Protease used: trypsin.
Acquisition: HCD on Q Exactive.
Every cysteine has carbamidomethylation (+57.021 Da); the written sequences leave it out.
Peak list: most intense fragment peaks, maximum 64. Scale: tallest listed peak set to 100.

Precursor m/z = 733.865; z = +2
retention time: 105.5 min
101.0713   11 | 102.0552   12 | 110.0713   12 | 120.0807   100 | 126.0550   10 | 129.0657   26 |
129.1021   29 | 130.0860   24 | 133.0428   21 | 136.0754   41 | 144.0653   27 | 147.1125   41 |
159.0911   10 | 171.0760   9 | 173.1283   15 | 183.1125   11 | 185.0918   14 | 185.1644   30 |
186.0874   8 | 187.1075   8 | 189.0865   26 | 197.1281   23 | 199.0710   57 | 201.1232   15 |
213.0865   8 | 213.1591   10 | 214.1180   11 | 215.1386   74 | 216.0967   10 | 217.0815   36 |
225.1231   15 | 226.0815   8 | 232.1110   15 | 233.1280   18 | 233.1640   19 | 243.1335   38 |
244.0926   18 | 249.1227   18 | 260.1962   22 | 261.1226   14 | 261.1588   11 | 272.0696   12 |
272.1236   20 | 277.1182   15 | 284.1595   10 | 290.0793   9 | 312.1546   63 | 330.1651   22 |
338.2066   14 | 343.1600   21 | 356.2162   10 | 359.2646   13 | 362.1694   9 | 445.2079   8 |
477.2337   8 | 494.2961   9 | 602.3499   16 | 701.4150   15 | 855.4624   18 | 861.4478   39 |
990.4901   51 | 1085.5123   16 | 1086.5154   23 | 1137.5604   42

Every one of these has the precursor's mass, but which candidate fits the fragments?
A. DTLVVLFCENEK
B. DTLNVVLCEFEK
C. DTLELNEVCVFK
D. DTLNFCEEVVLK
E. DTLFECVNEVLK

It is E, DTLFECVNEVLK.

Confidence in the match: 99%
Peak annotations:
120.0807 → imm. F
215.1386 → int TL
312.1546 → b3-H2O
199.0710 → b2-H2O
990.4901 → y8
1137.5604 → y9
147.1125 → y1
861.4478 → y7
217.0815 → b2
185.1644 → int VL-CO
129.1021 → y1-H2O
189.0865 → a2
130.0860 → y1-NH3
197.1281 → int TL-H2O
260.1962 → y2
330.1651 → b3
343.1600 → int VNE
133.0428 → imm. C(cam)
233.1640 → int LF-CO
244.0926 → int NE
249.1227 → int FE-CO
602.3499 → y5
701.4150 → y6
277.1182 → int FE
359.2646 → y3
102.0552 → imm. E
272.0696 → int EC-H2O
214.1180 → int VN
261.1588 → int LF
216.0967 → int NE-CO
213.1591 → int VL
290.0793 → int EC
477.2337 → b4
226.0815 → int NE-H2O
Looks chimeric with: EILVGDVGQTVDDPYTTFVK, 3+, precursor 732.71. Ions: b2 243.1335, b3 356.2162, y4 494.2961, y7 855.4624, y9 1085.5123